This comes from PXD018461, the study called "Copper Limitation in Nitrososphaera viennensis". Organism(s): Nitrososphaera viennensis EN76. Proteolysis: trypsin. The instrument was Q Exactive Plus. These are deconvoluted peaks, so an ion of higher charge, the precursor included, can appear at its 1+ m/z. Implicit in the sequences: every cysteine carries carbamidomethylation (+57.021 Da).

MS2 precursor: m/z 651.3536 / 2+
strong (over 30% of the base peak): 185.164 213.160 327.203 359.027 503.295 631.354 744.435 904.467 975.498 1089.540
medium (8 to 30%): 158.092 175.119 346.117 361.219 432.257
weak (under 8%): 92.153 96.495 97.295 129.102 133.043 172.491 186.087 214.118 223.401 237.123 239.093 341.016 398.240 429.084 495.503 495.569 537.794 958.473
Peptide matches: {"LVNACLQAASVR": "very high, 99%"}
Error: +0.4 ppm
Explained intensity: 87%
Backbone bonds with an ion: 9 of 11
What each peak is:
- y10, 1089.540
- a2, 185.164
- y8, 904.467
- y6, 631.354
- b2, 213.160
- y7, 744.435
- y9, 975.498
- b3, 327.203
- y5, 503.295
- y3, 361.219
- y4, 432.257
- y1, 175.119
- y1-NH3, 158.092
- int. NAC, 346.117
- int. NA, 186.087
- int. VN, 214.118
- b4, 398.240
- y9-NH3, 958.473
- imm. C(cam), 133.043